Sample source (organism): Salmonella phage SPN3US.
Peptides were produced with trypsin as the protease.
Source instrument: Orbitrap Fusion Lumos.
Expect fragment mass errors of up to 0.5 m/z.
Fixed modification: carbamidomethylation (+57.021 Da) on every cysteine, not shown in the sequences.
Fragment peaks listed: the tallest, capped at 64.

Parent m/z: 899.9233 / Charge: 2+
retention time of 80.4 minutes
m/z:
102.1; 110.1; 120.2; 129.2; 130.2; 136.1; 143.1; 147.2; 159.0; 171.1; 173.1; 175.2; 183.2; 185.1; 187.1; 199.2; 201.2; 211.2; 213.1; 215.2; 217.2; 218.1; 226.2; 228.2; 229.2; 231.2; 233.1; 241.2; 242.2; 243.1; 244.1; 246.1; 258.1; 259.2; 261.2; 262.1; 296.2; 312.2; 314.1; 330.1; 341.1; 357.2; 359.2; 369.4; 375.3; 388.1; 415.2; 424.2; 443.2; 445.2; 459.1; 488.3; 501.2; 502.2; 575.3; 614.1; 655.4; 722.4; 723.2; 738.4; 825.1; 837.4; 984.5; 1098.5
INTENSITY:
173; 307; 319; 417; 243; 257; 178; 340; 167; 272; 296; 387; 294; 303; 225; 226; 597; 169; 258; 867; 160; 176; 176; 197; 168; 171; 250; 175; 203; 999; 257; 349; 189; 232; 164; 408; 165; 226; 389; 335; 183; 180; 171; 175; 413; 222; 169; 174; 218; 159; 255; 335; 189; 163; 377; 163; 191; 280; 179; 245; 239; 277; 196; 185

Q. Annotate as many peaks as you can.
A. {"243.1": "b(2)", "215.2": "a(2)", "129.2": "y(1)-H2O", "375.3": "y(3)", "262.1": "y(2)", "314.1": "b(3)", "575.3": "y(5)", "147.2": "y(1)", "488.3": "y(4)", "120.2": "Imm-F", "722.4": "y(6)", "837.4": "y(7)", "443.2": "b(4)", "984.5": "y(8)", "1098.5": "y(9)", "357.2": "y(3)-H2O", "415.2": "a(4)", "296.2": "b(3)-H2O"}

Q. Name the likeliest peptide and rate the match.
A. IEAEEENFDFSILDK
Match probability: 99%